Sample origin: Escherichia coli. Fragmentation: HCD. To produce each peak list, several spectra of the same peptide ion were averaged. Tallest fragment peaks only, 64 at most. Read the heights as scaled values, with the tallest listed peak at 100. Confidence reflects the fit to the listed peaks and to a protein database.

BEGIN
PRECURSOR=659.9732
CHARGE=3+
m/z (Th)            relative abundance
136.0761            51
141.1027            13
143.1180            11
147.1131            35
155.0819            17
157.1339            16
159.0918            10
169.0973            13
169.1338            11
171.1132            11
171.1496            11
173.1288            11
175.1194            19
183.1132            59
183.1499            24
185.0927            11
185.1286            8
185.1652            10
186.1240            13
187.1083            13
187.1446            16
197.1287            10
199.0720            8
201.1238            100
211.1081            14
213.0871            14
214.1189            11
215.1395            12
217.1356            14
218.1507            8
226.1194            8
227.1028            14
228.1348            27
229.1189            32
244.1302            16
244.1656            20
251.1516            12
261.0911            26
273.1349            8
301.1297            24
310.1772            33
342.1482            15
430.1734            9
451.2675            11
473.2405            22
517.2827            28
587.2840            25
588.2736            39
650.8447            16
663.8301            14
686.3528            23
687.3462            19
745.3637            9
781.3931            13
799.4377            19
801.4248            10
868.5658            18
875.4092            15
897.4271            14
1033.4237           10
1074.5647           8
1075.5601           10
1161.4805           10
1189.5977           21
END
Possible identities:
* EVMEYHN[+0.9840]FQLVNYYK (confidence 0.99)
Mods: deamidation on N7 | Monoisotopic mass: 1976.8979 Da | Intensity explained: 41% | Taxon: Escherichia coli
Fragment assignments: y(1) at 147.1131; y(2) at 310.1772; y(3) at 473.2405; y(4) at 587.2840; y(5) at 686.3528; y(6) at 799.4377; y(8) at 1074.5647; y(9) at 1189.5977; y(10)^2 at 663.8301; y(11)^2 at 745.3637; y(13)^2 at 875.4092; b(2) at 229.1189; b(2)-H2O at 211.1081; b(3)-H2O at 342.1482; b(9)-H2O at 1161.4805; a(2) at 201.1238; int EYH at 430.1734; Imm-Y at 136.0761; y(5) 13C at 687.3462; y(8) 13C at 1075.5601